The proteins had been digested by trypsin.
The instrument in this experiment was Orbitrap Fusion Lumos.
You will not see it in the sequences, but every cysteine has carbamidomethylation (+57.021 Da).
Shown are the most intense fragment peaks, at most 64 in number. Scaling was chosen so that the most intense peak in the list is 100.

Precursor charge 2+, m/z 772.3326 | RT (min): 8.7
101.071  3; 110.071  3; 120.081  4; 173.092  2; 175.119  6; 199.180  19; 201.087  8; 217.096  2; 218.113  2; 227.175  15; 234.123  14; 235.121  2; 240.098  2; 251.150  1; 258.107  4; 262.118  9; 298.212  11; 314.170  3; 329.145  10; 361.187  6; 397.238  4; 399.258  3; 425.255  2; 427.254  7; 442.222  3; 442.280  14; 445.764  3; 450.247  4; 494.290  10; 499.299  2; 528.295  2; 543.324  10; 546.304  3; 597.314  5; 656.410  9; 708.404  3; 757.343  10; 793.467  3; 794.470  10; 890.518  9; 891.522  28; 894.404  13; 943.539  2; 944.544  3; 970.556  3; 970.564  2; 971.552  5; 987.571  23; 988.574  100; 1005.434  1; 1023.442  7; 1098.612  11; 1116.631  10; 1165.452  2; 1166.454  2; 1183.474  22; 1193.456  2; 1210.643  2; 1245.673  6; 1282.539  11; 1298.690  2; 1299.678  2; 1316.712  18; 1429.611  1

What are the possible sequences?
NFVCEHCFGAFR
P(correct): 0.99

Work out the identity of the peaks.
110.071 → Imm-H
120.081 → Imm-F
175.119 → y1+
234.123 → a2+
262.118 → b2+
361.187 → b3+
450.247 → y4+
597.314 → y5+
757.343 → y6+
894.404 → y7+
1005.434 → y8-H2O+
1023.442 → y8+
1166.454 → y9-NH3+
1183.474 → y9+
1282.539 → y10+
1429.611 → y11+
Likely also present: LIAEQPPHLTPGIR (2+, m/z 771.44): b2+ 227.175, b3+ 298.212, b4+ 427.254, y4+ 442.280, y5+ 543.324, y6+ 656.410, y7+ 793.467, y8+ 890.518, y9+ 987.571